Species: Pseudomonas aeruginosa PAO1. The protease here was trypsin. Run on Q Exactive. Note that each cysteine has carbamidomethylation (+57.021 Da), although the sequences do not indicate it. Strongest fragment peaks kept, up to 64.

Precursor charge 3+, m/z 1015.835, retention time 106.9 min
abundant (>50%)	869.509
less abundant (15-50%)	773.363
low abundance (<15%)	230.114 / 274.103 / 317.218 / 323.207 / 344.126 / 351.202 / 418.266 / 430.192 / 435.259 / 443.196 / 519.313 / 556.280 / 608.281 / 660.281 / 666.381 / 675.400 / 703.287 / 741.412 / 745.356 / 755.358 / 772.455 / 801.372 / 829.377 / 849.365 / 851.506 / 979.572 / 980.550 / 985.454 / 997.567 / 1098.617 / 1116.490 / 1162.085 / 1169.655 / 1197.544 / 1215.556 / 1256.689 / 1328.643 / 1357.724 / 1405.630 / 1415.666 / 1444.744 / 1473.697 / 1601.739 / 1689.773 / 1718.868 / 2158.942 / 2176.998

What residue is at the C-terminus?
Lysine, symbol K.

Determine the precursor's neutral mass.
3044.483 Da [(m/z − 1.00728) × 3].

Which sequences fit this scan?
1. KDGETELPDMVISGESTSATQPPGVTTLGK, confident

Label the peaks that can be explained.
230.11 -> int TQ | 274.10 -> int SGE | 317.22 -> y3 | 344.13 -> int PDM | 351.20 -> int PPGV | 418.27 -> y4 | 430.19 -> b4 | 435.26 -> y9^2+ | 443.20 -> int PDMV | 519.31 -> y5 | 556.28 -> int PDMVI | 608.28 -> b11^2+ | 660.28 -> b6 | 675.40 -> y7 | 755.36 -> b7-H2O | 772.46 -> y8 | 773.36 -> b7 | 801.37 -> b15^2+ | 851.51 -> y9-H2O | 869.51 -> y9 | 980.55 -> y10-NH3 | 985.45 -> b9 | 997.57 -> y10 | 1098.62 -> y11 | 1116.49 -> b10 | 1169.66 -> y12 | 1197.54 -> b11-H2O | 1215.56 -> b11 | 1256.69 -> y13 | 1328.64 -> b12 | 1357.72 -> y14 | 1415.67 -> b13 | 1444.74 -> y15 | 1601.74 -> b15 | 2177.00 -> b21